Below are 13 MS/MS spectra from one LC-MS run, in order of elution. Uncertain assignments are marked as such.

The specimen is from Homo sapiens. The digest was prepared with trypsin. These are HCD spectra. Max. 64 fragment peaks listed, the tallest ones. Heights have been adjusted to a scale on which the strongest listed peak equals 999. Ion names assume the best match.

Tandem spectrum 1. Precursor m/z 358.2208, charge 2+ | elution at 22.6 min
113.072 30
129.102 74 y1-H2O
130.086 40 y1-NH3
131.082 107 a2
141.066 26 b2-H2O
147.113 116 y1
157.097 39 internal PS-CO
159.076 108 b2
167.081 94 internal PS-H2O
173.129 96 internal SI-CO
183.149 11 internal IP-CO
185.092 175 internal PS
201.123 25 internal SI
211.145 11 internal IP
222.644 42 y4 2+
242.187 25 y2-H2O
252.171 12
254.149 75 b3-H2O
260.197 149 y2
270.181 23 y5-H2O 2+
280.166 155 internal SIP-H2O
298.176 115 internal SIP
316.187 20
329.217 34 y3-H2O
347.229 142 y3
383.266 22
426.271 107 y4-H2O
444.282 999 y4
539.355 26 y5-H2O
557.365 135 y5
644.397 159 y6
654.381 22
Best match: ASIPSIK
How sure: secure, 99%
Other possibilities: none

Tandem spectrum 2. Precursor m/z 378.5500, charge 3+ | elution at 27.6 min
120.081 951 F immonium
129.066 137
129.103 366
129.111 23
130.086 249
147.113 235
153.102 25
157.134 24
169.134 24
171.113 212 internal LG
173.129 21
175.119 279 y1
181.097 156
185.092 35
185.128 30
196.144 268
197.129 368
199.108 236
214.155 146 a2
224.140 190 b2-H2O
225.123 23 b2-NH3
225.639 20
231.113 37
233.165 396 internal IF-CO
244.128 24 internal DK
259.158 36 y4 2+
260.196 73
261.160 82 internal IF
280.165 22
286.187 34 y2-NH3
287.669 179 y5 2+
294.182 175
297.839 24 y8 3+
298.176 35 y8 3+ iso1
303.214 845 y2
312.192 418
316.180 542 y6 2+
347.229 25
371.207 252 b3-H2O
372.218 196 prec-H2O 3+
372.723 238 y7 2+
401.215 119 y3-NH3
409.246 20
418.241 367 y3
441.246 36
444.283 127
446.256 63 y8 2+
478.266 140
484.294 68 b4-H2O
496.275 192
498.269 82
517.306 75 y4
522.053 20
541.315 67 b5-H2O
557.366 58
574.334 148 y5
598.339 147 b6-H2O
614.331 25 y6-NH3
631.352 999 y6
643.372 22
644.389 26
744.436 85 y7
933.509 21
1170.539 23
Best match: QIFLGGVDKR selected as M+1
How sure: probable, 90%
Other possibilities: none

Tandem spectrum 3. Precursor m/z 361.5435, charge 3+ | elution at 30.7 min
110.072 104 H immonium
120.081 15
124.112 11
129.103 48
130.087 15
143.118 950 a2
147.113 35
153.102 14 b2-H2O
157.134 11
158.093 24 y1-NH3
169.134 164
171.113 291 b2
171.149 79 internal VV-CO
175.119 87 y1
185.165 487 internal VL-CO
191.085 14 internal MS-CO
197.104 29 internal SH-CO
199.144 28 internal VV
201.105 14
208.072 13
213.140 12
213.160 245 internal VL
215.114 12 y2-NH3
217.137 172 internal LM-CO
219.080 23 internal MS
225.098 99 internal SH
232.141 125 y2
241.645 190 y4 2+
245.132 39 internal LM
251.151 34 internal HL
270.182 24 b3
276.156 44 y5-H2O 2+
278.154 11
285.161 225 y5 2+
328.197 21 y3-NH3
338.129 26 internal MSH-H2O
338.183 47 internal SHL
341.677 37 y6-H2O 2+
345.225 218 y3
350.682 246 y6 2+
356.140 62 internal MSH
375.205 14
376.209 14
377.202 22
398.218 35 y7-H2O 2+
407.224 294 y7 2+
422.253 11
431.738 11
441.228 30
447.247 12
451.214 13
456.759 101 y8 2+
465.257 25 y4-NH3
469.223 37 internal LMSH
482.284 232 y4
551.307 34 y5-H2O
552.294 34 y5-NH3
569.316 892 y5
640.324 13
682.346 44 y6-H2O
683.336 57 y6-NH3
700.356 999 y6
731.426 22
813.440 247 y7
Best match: AVVLMSHLGR
How sure: secure, 99%
Other possibilities: none

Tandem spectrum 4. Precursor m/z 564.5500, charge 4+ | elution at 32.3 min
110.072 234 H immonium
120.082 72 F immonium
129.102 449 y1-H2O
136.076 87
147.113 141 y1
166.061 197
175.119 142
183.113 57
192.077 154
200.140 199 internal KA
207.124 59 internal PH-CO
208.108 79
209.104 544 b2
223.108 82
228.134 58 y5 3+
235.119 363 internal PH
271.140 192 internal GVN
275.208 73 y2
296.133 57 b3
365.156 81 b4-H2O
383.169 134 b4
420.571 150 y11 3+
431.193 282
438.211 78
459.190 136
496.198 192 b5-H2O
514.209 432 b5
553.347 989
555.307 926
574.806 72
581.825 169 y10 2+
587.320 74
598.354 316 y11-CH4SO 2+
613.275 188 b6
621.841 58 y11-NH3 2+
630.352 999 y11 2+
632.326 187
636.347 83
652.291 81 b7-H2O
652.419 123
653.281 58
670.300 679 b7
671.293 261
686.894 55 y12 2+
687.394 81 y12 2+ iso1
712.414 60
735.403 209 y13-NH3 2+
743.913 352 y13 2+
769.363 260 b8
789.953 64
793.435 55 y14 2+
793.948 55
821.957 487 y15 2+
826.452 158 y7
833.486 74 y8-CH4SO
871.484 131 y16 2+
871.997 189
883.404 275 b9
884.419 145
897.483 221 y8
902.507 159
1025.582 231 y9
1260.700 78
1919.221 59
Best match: AHSSMVGVNLPHKASGFLM[+15.9949]KK
How sure: secure, 99%
Other possibilities: none

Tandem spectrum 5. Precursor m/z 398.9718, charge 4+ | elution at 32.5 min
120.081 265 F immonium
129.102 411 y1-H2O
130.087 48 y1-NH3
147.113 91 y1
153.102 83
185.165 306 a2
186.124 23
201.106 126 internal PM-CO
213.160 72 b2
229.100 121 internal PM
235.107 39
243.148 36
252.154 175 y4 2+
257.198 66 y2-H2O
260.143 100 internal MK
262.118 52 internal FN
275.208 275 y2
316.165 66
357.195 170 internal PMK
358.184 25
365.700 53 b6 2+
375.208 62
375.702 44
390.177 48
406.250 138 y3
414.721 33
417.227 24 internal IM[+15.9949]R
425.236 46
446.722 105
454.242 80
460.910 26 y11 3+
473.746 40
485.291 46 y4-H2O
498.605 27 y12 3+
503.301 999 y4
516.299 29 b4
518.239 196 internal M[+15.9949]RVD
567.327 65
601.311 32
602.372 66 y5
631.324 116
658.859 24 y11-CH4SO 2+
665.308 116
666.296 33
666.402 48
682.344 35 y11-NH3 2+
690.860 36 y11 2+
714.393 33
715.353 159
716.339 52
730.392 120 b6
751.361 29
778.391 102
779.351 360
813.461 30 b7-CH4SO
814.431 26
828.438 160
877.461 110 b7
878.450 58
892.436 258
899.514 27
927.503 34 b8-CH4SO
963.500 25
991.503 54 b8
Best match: VIM[+15.9949]RVDFNVPMKK
How sure: secure, 99%
Other possibilities: none

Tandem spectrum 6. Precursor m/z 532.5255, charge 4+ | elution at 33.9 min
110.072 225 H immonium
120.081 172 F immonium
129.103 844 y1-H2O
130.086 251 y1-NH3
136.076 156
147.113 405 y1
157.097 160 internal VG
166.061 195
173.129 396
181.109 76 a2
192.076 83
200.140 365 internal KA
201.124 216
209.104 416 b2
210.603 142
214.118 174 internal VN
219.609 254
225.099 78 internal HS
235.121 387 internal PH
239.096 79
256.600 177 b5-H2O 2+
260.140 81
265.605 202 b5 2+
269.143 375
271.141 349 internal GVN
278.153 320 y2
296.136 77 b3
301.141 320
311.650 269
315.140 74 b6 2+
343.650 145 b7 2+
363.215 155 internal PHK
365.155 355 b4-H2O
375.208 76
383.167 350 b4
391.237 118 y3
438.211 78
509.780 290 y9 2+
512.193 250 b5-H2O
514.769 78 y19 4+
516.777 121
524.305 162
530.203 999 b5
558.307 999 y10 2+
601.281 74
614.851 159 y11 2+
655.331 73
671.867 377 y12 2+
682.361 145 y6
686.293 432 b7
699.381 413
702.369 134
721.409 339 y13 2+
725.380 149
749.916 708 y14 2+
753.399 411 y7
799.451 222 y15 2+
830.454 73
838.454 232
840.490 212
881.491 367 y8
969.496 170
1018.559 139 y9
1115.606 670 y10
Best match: AHSSM[+15.9949]VGVNLPHKASGFLMK
How sure: secure, 99%
Other possibilities: none

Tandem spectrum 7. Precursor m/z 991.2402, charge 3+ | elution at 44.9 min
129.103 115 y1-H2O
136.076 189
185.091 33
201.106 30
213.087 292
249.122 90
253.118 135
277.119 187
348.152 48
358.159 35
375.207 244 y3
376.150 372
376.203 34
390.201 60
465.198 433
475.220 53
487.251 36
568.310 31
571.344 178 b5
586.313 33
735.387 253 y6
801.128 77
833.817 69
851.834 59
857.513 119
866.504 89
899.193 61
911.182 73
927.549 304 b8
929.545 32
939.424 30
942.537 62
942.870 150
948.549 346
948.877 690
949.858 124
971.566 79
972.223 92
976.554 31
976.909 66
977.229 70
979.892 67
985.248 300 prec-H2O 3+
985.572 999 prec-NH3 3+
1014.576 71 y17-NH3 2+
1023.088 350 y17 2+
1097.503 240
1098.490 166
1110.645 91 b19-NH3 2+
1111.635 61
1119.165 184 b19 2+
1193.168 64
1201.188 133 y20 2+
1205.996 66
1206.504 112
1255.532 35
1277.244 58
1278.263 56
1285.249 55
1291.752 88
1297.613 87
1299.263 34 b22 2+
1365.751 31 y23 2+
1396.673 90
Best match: KLTLDKLDVRGKRVIMRVDFNVPMK
How sure: uncertain, 60%
Other possibilities: none

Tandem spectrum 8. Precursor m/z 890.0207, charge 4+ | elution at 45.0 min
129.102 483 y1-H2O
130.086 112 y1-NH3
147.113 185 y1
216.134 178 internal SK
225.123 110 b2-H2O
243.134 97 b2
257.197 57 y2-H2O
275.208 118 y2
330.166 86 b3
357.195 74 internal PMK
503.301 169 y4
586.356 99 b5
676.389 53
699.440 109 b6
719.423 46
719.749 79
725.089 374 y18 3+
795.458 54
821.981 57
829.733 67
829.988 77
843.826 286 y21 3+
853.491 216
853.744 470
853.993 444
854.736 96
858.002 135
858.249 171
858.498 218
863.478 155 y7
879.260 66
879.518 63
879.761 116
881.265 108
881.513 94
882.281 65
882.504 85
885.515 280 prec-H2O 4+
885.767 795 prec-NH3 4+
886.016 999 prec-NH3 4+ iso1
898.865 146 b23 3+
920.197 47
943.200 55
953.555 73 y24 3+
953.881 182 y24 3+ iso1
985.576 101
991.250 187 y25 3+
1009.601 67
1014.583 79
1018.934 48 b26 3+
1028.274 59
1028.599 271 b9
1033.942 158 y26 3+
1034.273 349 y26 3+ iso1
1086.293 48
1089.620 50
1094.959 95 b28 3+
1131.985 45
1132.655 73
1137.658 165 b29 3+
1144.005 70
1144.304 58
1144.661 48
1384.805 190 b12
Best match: [+42.0106]-SLSKKLTLDKLDVRGKRVIMRVDFNVPMKK
How sure: probable, 90%
Other possibilities: none

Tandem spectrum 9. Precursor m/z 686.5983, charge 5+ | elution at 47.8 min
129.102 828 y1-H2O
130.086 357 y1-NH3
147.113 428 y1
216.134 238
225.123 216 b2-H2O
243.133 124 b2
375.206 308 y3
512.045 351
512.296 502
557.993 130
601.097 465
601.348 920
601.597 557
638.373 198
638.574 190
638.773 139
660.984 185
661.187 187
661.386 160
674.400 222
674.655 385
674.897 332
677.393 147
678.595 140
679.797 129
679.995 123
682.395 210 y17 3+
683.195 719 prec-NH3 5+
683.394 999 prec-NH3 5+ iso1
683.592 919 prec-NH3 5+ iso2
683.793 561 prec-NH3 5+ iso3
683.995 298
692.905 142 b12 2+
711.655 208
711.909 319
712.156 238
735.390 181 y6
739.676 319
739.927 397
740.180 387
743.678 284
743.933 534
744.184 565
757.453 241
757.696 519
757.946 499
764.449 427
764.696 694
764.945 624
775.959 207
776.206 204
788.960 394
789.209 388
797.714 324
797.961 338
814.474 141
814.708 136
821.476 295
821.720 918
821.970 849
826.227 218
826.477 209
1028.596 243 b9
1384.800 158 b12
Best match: [+42.0106]-SLSKKLTLDKLDVRGKRVIMRVDFNVPMK
How sure: uncertain, 60%
Other possibilities: none

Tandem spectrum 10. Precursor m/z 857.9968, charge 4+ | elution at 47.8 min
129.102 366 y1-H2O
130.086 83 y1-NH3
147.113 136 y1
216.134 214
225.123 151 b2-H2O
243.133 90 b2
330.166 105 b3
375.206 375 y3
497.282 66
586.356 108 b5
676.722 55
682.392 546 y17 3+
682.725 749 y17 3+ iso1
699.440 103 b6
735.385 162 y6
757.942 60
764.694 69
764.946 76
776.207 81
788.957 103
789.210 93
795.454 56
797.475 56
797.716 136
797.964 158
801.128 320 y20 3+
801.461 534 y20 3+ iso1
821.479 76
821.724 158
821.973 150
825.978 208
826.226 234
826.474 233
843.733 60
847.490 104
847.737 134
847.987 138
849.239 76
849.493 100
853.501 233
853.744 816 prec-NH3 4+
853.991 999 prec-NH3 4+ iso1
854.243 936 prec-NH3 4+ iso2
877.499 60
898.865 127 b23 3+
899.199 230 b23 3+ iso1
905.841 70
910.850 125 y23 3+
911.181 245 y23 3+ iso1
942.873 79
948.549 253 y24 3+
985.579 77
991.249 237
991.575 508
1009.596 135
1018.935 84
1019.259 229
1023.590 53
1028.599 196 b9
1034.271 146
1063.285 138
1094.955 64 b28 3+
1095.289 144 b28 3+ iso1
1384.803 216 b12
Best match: [+42.0106]-SLSKKLTLDKLDVRGKRVIMRVDFNVPMK
How sure: probable, 90%
Other possibilities: none

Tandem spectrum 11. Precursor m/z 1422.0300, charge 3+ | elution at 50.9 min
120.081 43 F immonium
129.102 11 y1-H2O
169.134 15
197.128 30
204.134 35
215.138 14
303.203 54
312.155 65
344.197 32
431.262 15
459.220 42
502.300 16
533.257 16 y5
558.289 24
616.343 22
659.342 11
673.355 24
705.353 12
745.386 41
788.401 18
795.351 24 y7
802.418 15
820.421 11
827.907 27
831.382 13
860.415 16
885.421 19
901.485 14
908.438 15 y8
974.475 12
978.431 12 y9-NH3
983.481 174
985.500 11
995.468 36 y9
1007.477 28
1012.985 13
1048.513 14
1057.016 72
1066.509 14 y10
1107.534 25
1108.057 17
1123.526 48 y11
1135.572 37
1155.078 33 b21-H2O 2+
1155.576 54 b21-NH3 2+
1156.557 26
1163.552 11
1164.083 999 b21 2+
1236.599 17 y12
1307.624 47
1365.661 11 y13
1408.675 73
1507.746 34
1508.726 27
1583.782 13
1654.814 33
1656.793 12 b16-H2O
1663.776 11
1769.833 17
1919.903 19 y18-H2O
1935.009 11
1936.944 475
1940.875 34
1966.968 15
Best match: NMLDKVNEMIIGGGMAYTFLKVLN[+0.9840]NMEIGASLFDEEGAK
How sure: outside chance, 25%
Other possibilities: NMLDKVNEMIIGGGMAYTFLKVLNN[+0.9840]MEIGASLFDEEGAK (outside chance, 20%); NMLDKVNEMIIGGGMAYTFLKVLNNMEIGASLFDEEGAK selected as M+1 (outside chance, 5%)

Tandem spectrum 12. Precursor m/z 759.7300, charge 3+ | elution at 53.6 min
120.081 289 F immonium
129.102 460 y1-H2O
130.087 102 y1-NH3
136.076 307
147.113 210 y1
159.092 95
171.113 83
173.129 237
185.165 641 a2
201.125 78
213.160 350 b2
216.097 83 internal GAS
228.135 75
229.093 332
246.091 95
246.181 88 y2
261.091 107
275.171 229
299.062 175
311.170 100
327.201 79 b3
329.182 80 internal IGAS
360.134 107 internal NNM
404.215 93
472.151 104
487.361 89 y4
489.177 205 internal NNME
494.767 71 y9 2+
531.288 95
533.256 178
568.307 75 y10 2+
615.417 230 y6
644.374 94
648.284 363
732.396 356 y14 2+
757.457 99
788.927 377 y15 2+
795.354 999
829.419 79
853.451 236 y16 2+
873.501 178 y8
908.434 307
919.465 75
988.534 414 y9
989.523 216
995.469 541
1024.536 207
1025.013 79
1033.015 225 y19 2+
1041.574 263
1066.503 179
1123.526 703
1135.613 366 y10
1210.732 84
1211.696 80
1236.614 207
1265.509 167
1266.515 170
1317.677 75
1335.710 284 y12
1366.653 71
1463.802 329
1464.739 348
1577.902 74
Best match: VLNNMEIGASLFDEEGAKIVK
How sure: secure, 99%
Other possibilities: none

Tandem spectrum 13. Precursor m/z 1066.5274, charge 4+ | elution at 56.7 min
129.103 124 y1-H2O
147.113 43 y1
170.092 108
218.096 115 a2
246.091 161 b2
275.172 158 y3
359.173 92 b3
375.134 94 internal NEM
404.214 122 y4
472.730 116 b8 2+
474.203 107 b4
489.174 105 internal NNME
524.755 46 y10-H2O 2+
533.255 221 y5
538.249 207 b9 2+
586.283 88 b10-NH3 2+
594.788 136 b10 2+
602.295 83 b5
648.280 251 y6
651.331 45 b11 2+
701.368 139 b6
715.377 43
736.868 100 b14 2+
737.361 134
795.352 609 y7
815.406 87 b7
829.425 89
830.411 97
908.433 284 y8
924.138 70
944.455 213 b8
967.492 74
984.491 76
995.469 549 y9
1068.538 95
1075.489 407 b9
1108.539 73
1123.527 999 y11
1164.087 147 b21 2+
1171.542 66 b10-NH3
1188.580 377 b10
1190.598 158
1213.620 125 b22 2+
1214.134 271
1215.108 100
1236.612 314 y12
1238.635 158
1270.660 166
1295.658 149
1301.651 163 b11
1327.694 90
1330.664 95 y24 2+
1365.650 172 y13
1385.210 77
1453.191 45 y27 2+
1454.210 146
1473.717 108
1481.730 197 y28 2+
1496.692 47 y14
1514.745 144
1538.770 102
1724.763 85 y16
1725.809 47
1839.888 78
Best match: NMLDKVNEMIIGGGMAYTFLKVLNNMEIGASLFDEEGAK
How sure: secure, 99%
Other possibilities: none